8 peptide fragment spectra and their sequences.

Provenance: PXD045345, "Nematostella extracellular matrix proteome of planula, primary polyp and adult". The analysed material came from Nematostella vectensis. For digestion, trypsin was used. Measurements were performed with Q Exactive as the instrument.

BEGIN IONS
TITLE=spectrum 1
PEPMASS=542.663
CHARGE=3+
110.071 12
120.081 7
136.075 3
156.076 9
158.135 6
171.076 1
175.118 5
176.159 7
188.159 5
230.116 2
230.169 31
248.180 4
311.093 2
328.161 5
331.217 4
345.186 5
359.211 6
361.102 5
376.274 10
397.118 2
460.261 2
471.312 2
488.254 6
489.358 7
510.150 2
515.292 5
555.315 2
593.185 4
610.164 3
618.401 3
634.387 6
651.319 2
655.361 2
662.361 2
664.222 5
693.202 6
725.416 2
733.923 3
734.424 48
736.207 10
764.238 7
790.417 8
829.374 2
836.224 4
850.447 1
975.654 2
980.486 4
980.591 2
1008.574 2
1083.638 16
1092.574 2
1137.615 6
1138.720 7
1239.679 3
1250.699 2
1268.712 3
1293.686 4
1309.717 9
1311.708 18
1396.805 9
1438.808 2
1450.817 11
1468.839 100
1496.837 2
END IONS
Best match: [TMT6plex]-EEYK[TMT6plex]ELK[TMT6plex]
Probability: 90%
Not ruled out: -
Marked peaks:
136.075  immonium Y
230.169  tag ion
331.217  a1
359.211  b1
376.274  y1
460.261  a2
488.254  b2
489.358  y2
618.401  y3
634.387  y6++
651.319  b3
975.654  y4
1008.574  b4
1137.615  b5
1138.720  y5
1250.699  b6

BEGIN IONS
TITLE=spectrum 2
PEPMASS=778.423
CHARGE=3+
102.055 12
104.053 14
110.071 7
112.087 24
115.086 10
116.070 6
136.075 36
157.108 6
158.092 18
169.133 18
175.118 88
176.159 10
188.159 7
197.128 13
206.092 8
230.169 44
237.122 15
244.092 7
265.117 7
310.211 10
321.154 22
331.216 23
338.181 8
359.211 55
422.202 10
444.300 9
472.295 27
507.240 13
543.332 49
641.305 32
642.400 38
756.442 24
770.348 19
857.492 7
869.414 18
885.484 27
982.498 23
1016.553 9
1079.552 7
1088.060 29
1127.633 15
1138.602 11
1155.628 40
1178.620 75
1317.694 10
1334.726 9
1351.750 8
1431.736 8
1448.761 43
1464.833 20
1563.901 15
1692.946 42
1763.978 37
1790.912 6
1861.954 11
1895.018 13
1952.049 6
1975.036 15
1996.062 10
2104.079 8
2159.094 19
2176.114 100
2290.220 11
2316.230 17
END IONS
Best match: [TMT6plex]-EIAVNENRPVLVEAMTYR
Probability: 99%
Not ruled out: -
Marked peaks:
102.055  immonium E
104.053  immonium M
112.087  immonium R-NH3
136.075  immonium Y
157.108  y1-H2O
158.092  y1-NH3
169.133  int. PV-CO
175.118  y1
197.128  int. PV
230.169  tag ion
237.122  int. TY-CO
244.092  int. NE
265.117  int. TY
310.211  int. PVL
321.154  y5++
331.216  a1
338.181  y2
359.211  b1
422.202  y3-NH3
444.300  a2
472.295  b2
543.332  b3
641.305  y5
642.400  b4
756.442  b5
770.348  y6
857.492  a6
869.414  y7
885.484  b6
982.498  y8
1127.633  a8
1138.602  b8-NH3
1155.628  b8
1178.620  y10
1317.694  y11-NH3
1334.726  y11
1351.750  b10
1431.736  y12-NH3
1448.761  y12
1464.833  b11
1563.901  b12
1692.946  b13
1763.978  b14
1790.912  y15
1861.954  y16
1895.018  b15
1975.036  y17
1996.062  b16

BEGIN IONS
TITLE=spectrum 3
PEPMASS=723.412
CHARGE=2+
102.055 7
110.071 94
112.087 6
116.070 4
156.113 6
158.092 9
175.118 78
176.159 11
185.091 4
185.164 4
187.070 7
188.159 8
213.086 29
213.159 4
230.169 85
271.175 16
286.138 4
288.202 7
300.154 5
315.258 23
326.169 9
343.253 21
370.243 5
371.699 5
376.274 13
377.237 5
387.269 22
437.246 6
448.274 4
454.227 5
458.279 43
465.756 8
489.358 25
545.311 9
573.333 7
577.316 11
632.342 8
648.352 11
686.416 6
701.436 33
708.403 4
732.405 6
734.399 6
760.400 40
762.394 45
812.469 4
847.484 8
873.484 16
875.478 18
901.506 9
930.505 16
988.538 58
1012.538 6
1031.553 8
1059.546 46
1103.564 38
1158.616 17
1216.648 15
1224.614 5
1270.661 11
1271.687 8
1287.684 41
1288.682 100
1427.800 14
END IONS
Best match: [TMT6plex]-IDSSQLGEVLR
Probability: 99%
Not ruled out: -
Marked peaks:
102.055  immonium E
112.087  immonium R-NH3
158.092  y1-NH3
175.118  y1
185.164  int. VL-CO
187.070  int. GE
213.159  int. VL
230.169  tag ion
271.175  y2-NH3
286.138  int. GEV
288.202  y2
300.154  int. LGE
315.258  a1
343.253  b1
370.243  y3-NH3
387.269  y3
458.279  b2
545.311  b3
573.333  y5
632.342  b4
686.416  y6
732.405  a5
760.400  b5
873.484  b6
901.506  y8
930.505  b7
988.538  y9
1031.553  a8
1059.546  b8
1103.564  y10
1158.616  b9
1271.687  b10

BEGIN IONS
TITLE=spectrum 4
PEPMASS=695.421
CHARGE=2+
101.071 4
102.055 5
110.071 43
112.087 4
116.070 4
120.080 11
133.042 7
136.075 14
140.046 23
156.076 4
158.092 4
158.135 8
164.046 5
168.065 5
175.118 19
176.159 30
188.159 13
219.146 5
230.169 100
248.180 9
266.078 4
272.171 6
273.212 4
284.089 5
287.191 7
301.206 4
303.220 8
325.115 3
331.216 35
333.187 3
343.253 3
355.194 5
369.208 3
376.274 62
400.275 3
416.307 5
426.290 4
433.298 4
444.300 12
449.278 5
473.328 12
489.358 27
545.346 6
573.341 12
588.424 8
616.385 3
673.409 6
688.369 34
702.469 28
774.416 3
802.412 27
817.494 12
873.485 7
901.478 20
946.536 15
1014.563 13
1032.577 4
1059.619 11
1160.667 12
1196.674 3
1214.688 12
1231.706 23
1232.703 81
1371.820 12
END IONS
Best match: [TMT6plex]-TIEDNVLK[TMT6plex]
Probability: 99%
Not ruled out: -
Marked peaks:
102.055  immonium E
230.169  tag ion
303.220  a1
331.216  b1
376.274  y1
416.307  a2
426.290  b2-H2O
444.300  b2
489.358  y2
545.346  a3
573.341  b3
588.424  y3
688.369  b4
702.469  y4
774.416  a5
802.412  b5
817.494  y5
873.485  a6
901.478  b6
946.536  y6
1014.563  b7
1059.619  y7

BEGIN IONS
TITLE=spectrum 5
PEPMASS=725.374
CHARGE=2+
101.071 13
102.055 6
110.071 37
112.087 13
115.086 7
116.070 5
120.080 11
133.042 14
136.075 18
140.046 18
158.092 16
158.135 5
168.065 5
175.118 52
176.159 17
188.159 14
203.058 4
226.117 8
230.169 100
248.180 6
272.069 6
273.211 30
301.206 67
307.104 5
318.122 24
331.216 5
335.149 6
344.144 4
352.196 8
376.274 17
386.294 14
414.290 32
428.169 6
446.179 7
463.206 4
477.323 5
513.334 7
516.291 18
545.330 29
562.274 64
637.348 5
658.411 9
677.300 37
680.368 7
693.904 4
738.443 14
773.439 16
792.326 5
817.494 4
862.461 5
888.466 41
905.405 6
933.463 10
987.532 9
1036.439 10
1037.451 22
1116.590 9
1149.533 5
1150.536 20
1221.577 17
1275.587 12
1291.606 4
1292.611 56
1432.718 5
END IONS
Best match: [TMT6plex]-AIMLDDVQC[Carbamidomethyl]R
Probability: 99%
Not ruled out: -
Marked peaks:
101.071  immonium Q
112.087  immonium R-NH3
133.042  immonium C(cam)
158.092  y1-NH3
175.118  y1
230.169  tag ion
273.211  a1
301.206  b1
318.122  y2-NH3
335.149  y2
344.144  int. LDD
386.294  a2
414.290  b2
446.179  y3-NH3
463.206  y3
545.330  b3
562.274  y4
658.411  b4
677.300  y5
773.439  b5
792.326  y6
888.466  b6
905.405  y7
987.532  b7
1149.533  y9

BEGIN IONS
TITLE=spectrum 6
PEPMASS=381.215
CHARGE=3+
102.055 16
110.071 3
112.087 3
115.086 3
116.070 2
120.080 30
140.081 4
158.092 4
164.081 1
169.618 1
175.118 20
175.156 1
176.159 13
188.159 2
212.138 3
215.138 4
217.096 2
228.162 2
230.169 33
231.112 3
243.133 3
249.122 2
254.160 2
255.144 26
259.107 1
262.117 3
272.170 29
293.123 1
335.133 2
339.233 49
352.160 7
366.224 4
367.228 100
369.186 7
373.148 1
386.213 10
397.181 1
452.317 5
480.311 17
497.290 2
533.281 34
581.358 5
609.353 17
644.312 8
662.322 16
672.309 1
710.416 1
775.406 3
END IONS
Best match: [TMT6plex]-HLEFNPR
Probability: 99%
Not ruled out: -
Marked peaks:
102.055  immonium E
110.071  immonium H
112.087  immonium R-NH3
120.080  immonium F
158.092  y1-NH3
175.118  y1
215.138  int. LE-CO
230.169  tag ion
243.133  int. LE
254.160  y2-H2O
255.144  y2-NH3
262.117  int. FN
272.170  y2
339.233  a1
367.228  b1
369.186  y3-NH3
386.213  y3
452.317  a2
480.311  b2
533.281  y4
581.358  a3
609.353  b3
644.312  y5-H2O
662.322  y5
775.406  y6

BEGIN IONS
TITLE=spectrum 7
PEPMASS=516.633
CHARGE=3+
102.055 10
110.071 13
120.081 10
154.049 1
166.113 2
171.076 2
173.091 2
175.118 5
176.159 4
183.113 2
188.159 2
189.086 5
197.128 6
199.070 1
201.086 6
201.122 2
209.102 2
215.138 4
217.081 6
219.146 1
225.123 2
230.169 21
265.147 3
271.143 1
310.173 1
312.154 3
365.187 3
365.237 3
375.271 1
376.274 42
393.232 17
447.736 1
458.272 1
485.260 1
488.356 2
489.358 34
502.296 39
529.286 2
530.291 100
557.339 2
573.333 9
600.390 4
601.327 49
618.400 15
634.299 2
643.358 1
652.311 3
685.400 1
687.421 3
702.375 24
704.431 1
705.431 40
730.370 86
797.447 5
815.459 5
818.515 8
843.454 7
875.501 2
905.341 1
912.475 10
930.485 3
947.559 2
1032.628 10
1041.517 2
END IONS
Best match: [TMT6plex]-YHAEISELK[TMT6plex]
Probability: 99%
Not ruled out: -
Marked peaks:
102.055  immonium E
110.071  immonium H
173.091  int. AE-CO
183.113  int. IS-H2O
189.086  int. SE-CO
199.070  int. SE-H2O
201.086  int. AE
201.122  int. IS
209.102  int. HA
217.081  int. SE
230.169  tag ion
365.237  a1
376.274  y1
393.232  b1
489.358  y2
502.296  a2
530.291  b2
573.333  a3
600.390  y3-H2O
601.327  b3
618.400  y3
687.421  y4-H2O
702.375  a4
705.431  y4
730.370  b4
815.459  a5
818.515  y5
843.454  b5
912.475  b6-H2O
930.485  b6
947.559  y6
1041.517  b7-H2O

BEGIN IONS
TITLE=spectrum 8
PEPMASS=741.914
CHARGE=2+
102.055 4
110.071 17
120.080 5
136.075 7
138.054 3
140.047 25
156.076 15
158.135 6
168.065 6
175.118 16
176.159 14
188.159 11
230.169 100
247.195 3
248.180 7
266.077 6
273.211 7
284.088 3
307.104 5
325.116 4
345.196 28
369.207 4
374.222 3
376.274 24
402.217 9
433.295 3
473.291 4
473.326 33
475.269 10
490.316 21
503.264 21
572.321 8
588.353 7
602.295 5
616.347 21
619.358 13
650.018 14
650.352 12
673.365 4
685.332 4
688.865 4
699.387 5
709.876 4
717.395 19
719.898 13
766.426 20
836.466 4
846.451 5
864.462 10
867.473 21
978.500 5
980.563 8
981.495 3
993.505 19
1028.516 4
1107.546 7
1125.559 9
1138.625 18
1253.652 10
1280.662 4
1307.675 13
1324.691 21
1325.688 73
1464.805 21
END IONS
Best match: [TMT6plex]-DGTLTFENK[TMT6plex]
Probability: 99%
Not ruled out: -
Marked peaks:
102.055  immonium E
120.080  immonium F
230.169  tag ion
345.196  b1
374.222  a2
376.274  y1
402.217  b2
473.291  y2-NH3
475.269  a3
490.316  y2
503.264  b3
588.353  a4
616.347  b4
619.358  y3
699.387  b5-H2O
717.395  b5
766.426  y4
836.466  a6
846.451  b6-H2O
864.462  b6
867.473  y5
980.563  y6
993.505  b7
1107.546  b8
1138.625  y8